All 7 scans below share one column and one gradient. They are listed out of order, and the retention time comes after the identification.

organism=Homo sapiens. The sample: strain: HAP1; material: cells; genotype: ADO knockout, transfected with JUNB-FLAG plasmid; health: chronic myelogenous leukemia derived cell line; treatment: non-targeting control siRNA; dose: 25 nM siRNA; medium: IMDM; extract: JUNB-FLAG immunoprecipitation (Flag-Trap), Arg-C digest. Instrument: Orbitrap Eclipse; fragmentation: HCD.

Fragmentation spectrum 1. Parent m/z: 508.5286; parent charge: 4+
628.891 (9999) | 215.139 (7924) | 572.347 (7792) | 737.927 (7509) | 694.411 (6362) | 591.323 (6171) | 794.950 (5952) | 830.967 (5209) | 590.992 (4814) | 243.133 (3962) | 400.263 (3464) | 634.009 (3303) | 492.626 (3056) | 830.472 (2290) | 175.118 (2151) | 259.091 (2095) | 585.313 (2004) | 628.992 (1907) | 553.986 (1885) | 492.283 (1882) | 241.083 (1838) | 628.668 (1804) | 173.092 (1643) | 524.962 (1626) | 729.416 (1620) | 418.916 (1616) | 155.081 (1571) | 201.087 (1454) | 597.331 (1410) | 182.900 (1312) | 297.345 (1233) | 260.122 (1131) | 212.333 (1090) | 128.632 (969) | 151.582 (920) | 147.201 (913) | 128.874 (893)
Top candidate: LEEANSMLTKDIEILRR (0.99)
Fragment assignments: 173.092: internal-EA-CO, 175.118: y1, 201.087: internal-EA, 215.139: a2, 241.083: internal-EE-H2O, 243.133: b2, 259.091: internal-EE, 400.263: y6 2+, 492.283: y12 3+, 553.986: y14 3+, 572.347: y9 2+, 628.891: y10 2+, 694.411: y11 2+, 729.416: y12-NH3 2+, 737.927: y12 2+, 794.950: y13 2+, 830.472: y14 2+
Eluted at 51.5 min

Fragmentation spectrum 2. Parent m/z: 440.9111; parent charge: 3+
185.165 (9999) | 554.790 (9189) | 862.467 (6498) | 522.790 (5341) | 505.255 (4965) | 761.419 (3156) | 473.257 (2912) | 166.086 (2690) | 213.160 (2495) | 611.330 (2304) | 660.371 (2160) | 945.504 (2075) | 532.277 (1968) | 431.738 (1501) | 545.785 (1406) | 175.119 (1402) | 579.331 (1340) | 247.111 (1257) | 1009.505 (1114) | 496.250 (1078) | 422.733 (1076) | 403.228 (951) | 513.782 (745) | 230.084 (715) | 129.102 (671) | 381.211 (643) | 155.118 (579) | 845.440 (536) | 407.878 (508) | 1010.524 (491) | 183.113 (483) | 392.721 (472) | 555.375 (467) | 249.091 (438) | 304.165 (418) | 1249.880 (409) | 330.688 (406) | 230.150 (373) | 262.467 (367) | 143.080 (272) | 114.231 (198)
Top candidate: VIVM[Oxidation]TTKEVER (0.99)
Fragment assignments: 175.119: y1, 185.165: a2, 213.160: b2, 230.150: internal-TK, 247.111: internal-VM[Oxidation], 249.091: internal-M[Oxidation]T, 304.165: y2, 330.688: y5 2+, 381.211: y6 2+, 403.228: y3, 422.733: y7-H2O 2+, 431.738: y7 2+, 473.257: y8-CH4SO 2+, 496.250: y8-H2O 2+, 505.255: y8 2+, 522.790: y9-CH4SO 2+, 532.277: y4, 545.785: y9-H2O 2+, 554.790: y9 2+, 579.331: y10-CH4SO 2+, 611.330: y10 2+, 660.371: y5, 761.419: y6, 845.440: y7-NH3, 862.467: y7, 945.504: y8-CH4SO, 1009.505: y8
Eluted at 20.5 min

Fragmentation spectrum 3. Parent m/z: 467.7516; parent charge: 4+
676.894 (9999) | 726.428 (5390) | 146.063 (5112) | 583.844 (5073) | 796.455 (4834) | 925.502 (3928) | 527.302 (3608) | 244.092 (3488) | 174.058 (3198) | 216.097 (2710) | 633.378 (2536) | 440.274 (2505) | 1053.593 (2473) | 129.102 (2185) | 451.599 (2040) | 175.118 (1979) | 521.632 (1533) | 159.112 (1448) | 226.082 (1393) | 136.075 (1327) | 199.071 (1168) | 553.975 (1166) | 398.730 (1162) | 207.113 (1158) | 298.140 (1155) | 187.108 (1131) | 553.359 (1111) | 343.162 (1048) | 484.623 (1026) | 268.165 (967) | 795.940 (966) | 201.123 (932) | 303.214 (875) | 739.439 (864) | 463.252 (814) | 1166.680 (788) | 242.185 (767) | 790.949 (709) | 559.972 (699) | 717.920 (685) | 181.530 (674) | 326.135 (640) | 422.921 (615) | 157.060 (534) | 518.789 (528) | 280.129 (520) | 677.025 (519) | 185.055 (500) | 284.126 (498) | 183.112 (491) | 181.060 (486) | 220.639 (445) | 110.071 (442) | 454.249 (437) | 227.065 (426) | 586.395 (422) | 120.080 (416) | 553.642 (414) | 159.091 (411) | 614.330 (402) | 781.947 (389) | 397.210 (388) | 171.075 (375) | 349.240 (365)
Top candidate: [Acetyl]-MNEVSVIKEGWLHKR (0.99)
Fragment assignments: 110.071: imm(H), 146.063: a1, 159.091: imm(W), 159.112: internal-VS-CO, 174.058: b1, 175.118: y1, 187.108: internal-VS, 216.097: internal-NE-CO, 220.639: y3 2+, 226.082: internal-NE-H2O, 242.185: internal-IK, 244.092: internal-NE, 303.214: y2, 343.162: internal-NEV, 398.730: y6 2+, 440.274: y3, 451.599: y11 3+, 454.249: y7-H2O 2+, 463.252: y7 2+, 484.623: y12 3+, 518.789: y8-NH3 2+, 527.302: y8 2+, 553.359: y4, 583.844: y9 2+, 633.378: y10 2+, 676.894: y11 2+, 717.920: y12-NH3 2+, 726.428: y12 2+, 739.439: y5, 781.947: y13-H2O 2+, 790.949: y13 2+, 796.455: y6, 925.502: y7, 1053.593: y8, 1166.680: y9
Eluted at 51.2 min

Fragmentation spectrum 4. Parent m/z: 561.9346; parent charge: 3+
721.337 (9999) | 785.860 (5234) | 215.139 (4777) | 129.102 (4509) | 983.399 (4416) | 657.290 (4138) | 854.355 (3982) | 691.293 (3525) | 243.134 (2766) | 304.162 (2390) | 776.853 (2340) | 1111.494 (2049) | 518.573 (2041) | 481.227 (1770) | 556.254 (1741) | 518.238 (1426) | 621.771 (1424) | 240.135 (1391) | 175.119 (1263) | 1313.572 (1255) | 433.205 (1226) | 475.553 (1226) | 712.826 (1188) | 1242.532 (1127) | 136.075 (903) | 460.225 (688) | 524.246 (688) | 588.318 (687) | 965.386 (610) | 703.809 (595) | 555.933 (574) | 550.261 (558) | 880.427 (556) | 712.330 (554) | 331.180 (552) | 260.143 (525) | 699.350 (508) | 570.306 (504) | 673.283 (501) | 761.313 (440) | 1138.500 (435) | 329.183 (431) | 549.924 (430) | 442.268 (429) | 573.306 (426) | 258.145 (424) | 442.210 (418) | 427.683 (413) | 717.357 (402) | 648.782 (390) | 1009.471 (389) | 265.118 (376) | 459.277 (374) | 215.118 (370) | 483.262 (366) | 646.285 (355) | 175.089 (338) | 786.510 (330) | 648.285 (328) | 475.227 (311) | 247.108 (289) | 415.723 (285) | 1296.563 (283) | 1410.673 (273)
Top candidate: IEKAMKEYEEEER (0.99)
Fragment assignments: 136.075: imm(Y), 175.119: y1, 215.139: a2, 240.135: internal-EK-H2O, 243.134: b2, 258.145: internal-EK, 260.143: internal-MK, 304.162: y2, 329.183: internal-EKA, 331.180: internal-KAM, 415.723: b7 2+, 427.683: y6 2+, 433.205: y3, 442.268: b4, 459.277: internal-KAMK, 460.225: internal-EKAM, 481.227: y11 3+, 555.933: parent-H2O 3+, 556.254: y8 2+, 573.306: b5, 621.771: y9 2+, 648.285: y10-H2O 2+, 648.782: y10-NH3 2+, 657.290: y10 2+, 673.283: y5-H2O, 691.293: y5, 712.330: y11-H2O 2+, 712.826: y11-NH3 2+, 721.337: y11 2+, 776.853: y12-H2O 2+, 785.860: y12 2+, 854.355: y6, 965.386: y7-H2O, 983.399: y7, 1111.494: y8, 1242.532: y9, 1313.572: y10
Eluted at 20.4 min

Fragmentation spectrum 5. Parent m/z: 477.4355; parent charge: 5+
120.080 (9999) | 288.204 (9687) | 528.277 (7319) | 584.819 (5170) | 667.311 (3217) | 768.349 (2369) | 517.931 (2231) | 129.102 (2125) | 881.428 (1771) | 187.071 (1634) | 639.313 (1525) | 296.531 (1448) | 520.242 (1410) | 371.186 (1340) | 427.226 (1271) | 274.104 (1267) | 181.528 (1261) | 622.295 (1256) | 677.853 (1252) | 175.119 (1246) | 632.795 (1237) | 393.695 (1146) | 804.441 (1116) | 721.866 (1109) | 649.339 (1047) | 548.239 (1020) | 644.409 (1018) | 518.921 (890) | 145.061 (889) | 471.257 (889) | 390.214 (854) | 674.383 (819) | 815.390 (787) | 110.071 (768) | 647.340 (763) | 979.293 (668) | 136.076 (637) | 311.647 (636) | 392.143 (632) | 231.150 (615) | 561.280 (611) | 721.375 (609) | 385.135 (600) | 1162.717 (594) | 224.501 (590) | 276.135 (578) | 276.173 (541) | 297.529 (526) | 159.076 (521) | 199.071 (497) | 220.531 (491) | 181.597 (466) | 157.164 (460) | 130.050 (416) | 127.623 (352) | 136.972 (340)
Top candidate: FKEDFFQSGEIGGHC[Carbamidomethyl]KLDIR (0.99)
Fragment assignments: 110.071: imm(H), 120.080: imm(F), 145.061: internal-SG, 159.076: internal-GE-CO, 175.119: y1, 187.071: internal-GE, 274.104: internal-SGE, 276.135: internal-FQ, 276.173: b2, 288.204: y2, 390.214: y10 3+, 392.143: internal-EDF, 471.257: y7 2+, 520.242: b4, 528.277: y9 2+, 584.819: y10 2+, 639.313: a5, 644.409: y5, 649.339: y11 2+, 667.311: b5, 677.853: y12 2+, 721.375: y13 2+, 804.441: y6
Eluted at 44.8 min

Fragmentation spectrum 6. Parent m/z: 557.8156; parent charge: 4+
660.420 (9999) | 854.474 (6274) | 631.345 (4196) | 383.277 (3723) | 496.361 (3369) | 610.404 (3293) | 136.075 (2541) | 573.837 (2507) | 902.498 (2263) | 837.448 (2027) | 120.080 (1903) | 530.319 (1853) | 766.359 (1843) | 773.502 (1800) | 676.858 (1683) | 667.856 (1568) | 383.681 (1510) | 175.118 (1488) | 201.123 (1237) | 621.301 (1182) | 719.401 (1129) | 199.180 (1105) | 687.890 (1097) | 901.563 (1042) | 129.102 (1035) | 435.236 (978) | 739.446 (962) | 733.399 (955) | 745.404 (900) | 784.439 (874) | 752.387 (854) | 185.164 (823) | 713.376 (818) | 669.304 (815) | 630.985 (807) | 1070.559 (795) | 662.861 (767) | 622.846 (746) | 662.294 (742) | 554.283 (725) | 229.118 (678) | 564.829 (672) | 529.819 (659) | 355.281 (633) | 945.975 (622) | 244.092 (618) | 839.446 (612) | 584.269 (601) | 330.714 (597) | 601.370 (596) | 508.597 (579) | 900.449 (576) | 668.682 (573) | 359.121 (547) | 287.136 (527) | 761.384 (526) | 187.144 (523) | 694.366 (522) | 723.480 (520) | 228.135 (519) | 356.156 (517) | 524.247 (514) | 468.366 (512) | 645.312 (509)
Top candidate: RLIINEDLDSGTQIPFIKR (0.99)
Fragment assignments: 120.080: imm(F), 175.118: y1, 201.123: internal-DL-CO, 228.135: internal-IN, 229.118: internal-DL, 244.092: internal-NE, 287.136: internal-GTQ, 330.714: y5 2+, 355.281: a3, 359.121: internal-NED, 383.277: b3, 468.366: a4, 496.361: b4, 530.319: y9 2+, 564.829: y10-H2O 2+, 573.837: y10 2+, 610.404: b5, 631.345: y11 2+, 660.420: y5, 687.890: y12 2+, 739.446: b6, 745.404: y13 2+, 773.502: y6, 837.448: b7-NH3, 854.474: b7, 901.563: y7
Eluted at 54.3 min

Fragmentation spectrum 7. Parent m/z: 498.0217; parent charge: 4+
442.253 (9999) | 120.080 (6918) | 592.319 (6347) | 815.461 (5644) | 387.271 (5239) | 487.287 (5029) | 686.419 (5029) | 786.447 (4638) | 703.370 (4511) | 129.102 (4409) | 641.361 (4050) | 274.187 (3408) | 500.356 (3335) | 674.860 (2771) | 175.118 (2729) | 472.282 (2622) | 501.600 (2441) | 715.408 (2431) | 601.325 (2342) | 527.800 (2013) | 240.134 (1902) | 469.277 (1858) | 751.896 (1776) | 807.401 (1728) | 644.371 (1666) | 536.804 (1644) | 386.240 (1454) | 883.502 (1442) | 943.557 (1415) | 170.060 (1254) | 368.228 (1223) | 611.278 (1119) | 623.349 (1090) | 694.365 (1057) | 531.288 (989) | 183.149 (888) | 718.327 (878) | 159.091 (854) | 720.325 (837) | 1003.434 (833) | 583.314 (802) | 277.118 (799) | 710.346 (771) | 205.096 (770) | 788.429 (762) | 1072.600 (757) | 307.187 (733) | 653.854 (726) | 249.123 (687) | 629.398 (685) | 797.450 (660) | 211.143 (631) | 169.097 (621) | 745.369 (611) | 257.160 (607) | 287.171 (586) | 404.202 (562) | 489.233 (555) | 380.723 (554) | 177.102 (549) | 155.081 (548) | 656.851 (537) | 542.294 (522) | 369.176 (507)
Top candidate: GTKVTPGFEEKEGELLVR (0.99)
Fragment assignments: 120.080: imm(F), 155.081: internal-PG, 175.118: y1, 177.102: internal-GF-CO, 205.096: internal-GF, 249.123: internal-FE-CO, 257.160: y2-NH3, 274.187: y2, 277.118: internal-FE, 287.171: b3, 368.228: b4-H2O, 386.240: b4, 387.271: y3, 469.277: b5-H2O, 472.282: y8 2+, 487.287: b5, 500.356: y4, 501.600: y13 3+, 527.800: y9-H2O 2+, 536.804: y9 2+, 592.319: y10-H2O 2+, 601.325: y10 2+, 623.349: b7-H2O, 629.398: y5, 641.361: b7, 674.860: y11 2+, 686.419: y6, 694.365: y12-H2O 2+, 703.370: y12 2+, 745.369: b14 2+, 751.896: y13 2+, 788.429: b8, 797.450: y7-H2O, 815.461: y7, 943.557: y8, 1072.600: y9
Looks chimeric with: LPAALEQVR/2 at m/z 498.80, with 211.143: b2, 531.288: y4, 644.371: y5, 715.408: y6, 786.447: y7, 883.502: y8
Eluted at 37.0 min